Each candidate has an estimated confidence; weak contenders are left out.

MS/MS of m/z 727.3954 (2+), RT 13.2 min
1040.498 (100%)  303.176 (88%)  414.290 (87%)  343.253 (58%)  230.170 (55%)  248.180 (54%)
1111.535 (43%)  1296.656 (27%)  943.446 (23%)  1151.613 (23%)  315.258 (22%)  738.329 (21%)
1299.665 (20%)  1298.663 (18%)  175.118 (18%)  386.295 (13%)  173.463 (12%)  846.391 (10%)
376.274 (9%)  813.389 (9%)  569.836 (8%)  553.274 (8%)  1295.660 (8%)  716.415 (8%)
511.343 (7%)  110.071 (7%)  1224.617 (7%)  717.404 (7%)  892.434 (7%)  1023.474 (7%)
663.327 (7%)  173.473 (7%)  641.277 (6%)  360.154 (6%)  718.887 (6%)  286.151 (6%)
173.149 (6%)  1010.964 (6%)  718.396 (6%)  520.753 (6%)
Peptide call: (+229.16)-LAPPPTTEDQR - firm
Mods: a TMT 6/10/11-plex tag on the N-terminus | Theoretical neutral mass: 1452.7775 Da | Intensity explained: 69% | Backbone bonds with an ion: 6 of 10 | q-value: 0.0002 | Protein's organism: Chaetomium thermophilum | Observed mass: 1452.776 Da | Order not fixed by the main ion series: P5-D9
Annotation: y1 = 175.118, cleaved tag = 230.170, y2-NH3 = 286.151, y2 = 303.176, a1 = 315.258, b1 = 343.253, a2 = 386.295, b2 = 414.290, b3 = 511.343, y9++ = 520.753, internal-PPTTED = 641.277, p-H2O++ = 718.396, p-NH3++ = 718.887, y7 = 846.391, y8 = 943.446, y9-NH3 = 1023.474, y9 = 1040.498, y10 = 1111.535, b9 = 1151.613

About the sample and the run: Source organism: Thermochaetoides thermophila. The sample: strain: CGMCC 3.17990; material: mycelium; medium: CCM medium; time: 3 days growth; temperature: 30, 50 and 55 °C mixed in one TMT set; fraction: 9. Digestion was done with trypsin. The instrument in this experiment was Q Exactive Plus; ions were fragmented by HCD.